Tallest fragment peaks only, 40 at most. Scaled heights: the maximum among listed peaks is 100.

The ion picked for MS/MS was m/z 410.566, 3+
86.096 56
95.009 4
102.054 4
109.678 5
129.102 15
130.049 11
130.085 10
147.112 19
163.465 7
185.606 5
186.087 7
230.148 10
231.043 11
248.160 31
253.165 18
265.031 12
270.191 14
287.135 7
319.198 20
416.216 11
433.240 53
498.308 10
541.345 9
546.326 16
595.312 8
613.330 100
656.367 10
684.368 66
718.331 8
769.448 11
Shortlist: {"LRVEDALNATK": 0.99}
Modified residues: none
Formula: C52H92N16O18
Theoretical neutral mass: 1228.6776 Da
Observed mass: 1228.676 Da
Stretches of unproven order: L1-R2, V3-E4
Identified fragments:
86.096: L/I immonium
102.054: E immonium
129.102: y1-H2O
130.085: y1-NH3
147.112: y1
186.087: NA internal
230.148: y2-H2O
248.160: y2
253.165: b2-NH3
270.191: b2
287.135: NAT internal
319.198: y3
416.216: y4-NH3
433.240: y4
498.308: b4
546.326: y5
595.312: b5-H2O
613.330: b5
684.368: b6

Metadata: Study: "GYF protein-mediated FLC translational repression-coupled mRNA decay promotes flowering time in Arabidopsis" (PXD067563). organism=Arabidopsis thaliana. Conditions of this sample: material: seedlings; time: 1 week old; genotype: gyf-1 complemented with pGYF1-GYF1-GFP; treatment: GFP-Trap pull-down; extract: GFP-Trap immunoprecipitate, on-bead digest. Enzyme used for proteolysis: trypsin. Fragmentation: HCD; instrument: Orbitrap Eclipse.